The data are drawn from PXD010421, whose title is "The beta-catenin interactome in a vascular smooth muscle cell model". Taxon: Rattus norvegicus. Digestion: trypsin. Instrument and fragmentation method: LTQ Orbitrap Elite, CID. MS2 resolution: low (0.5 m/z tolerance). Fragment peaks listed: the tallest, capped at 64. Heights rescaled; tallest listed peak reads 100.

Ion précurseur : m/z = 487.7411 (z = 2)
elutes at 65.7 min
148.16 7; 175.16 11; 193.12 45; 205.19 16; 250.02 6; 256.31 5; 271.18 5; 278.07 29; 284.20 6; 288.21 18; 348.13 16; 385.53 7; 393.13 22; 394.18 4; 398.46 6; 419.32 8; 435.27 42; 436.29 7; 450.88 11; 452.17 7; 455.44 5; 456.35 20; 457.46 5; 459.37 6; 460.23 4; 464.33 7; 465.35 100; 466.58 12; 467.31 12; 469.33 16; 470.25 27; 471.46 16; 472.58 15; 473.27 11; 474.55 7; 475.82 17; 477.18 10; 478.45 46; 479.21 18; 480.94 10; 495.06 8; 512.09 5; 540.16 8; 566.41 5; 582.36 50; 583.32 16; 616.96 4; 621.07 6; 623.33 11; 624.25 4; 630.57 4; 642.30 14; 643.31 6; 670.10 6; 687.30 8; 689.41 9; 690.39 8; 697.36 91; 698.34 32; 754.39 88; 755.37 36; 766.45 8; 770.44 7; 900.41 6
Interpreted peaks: 175.16 -> y1 +R; 288.21 -> y2 +I; 435.27 -> y3 +F; 582.36 -> y4 +F; 697.36 -> y5 +D; 754.39 -> y6 +G; 278.07 -> b2 +[Carbamidomethyl]-YG; 393.13 -> b3 +D; 540.16 -> b4 +F; 687.30 -> b5 +F; 271.18 -> y2-NH3; 193.12 -> a1; 250.02 -> a2; 478.45 -> parent-H2O^2; 394.18 -> b3 13C; 436.29 -> y3 13C; 583.32 -> y4 13C; 698.34 -> y5 13C; 755.37 -> y6 13C
Leading candidate: [Carbamidomethyl]-YGDFFIR
Posterior probability: 0.85
Next best: none in contention
Monoisotopic mass: 973.4658 Da | Matched intensity: 52% | Backbone bonds with an ion: 6 of 6 | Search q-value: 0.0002 | Neutral mass: 973.468 Da